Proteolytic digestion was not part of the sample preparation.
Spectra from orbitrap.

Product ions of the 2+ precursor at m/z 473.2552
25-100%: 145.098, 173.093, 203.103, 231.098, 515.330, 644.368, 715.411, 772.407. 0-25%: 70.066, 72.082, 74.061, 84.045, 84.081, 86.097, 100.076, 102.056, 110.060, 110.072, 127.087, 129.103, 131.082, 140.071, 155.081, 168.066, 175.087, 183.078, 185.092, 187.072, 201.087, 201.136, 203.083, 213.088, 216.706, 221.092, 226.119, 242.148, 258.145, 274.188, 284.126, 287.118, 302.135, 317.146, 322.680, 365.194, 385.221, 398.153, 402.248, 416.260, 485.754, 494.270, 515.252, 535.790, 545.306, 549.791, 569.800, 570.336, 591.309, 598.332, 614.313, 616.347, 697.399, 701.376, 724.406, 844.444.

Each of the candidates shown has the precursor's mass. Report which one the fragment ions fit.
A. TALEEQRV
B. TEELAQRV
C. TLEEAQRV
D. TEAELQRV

D, namely TEAELQRV.

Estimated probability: 0.99
Assignments:
ion	m/z
Imm-V	72.08
a1	74.06
Imm-E-H2O	84.05
Imm-L/I	86.10
y1-H2O	100.08
Imm-E	102.06
int EA-CO	173.09
int EA-H2O	183.08
int EA	201.09
a2	203.10
b2-H2O	213.09
b2	231.10
int LQ	242.15
y2	274.19
b3-H2O	284.13
b3	302.14
y3-NH3	385.22
y3	402.25
y4	515.33
y5	644.37
y6-H2O	697.40
y6	715.41